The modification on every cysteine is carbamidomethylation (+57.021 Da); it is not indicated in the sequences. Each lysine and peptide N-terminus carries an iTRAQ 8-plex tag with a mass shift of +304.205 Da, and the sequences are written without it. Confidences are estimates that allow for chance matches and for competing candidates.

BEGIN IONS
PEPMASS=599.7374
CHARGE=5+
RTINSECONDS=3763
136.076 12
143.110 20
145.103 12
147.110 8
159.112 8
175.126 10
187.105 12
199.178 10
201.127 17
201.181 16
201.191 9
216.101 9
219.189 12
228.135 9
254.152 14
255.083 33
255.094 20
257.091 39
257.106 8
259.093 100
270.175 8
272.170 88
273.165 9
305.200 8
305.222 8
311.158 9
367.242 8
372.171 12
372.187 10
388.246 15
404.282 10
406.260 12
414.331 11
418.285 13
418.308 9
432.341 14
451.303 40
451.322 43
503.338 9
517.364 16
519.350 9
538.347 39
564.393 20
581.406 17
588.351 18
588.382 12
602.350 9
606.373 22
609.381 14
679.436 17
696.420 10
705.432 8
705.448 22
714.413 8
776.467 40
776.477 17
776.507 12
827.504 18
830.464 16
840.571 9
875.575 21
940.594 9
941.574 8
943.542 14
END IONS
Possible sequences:
1. TLSVAVINESGDINTIADVVDLK (0.90)
Elemental formula: C117[13C]14H224N32[15N]2O44 | Calculated mass: 2993.6746 Da | Intensity explained: 17% | Backbone bonds with an ion: 9 of 22 | Order taken from the database: V6-I13, N14-V20
Assigned peaks: {"y_1": 451.322, "y_2": 564.393, "y_3": 679.436, "y_10^2": 696.420, "b_1": 406.260, "b_2": 519.350, "b_3": 606.373, "b_4": 705.448, "b_5": 776.477, "y_13-17^2": 830.464}

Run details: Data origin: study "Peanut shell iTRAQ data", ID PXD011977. Species: Arachis hypogaea. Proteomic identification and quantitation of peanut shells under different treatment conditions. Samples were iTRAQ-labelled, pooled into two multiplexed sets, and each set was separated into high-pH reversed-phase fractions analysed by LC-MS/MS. Conditions of this sample: run type: fraction series; material: shell; extract: high-pH reversed-phase peptide fraction; itraq channels: mixed treatment conditions. Digestion enzyme: trypsin. For these measurements the instrument was TripleTOF 5600.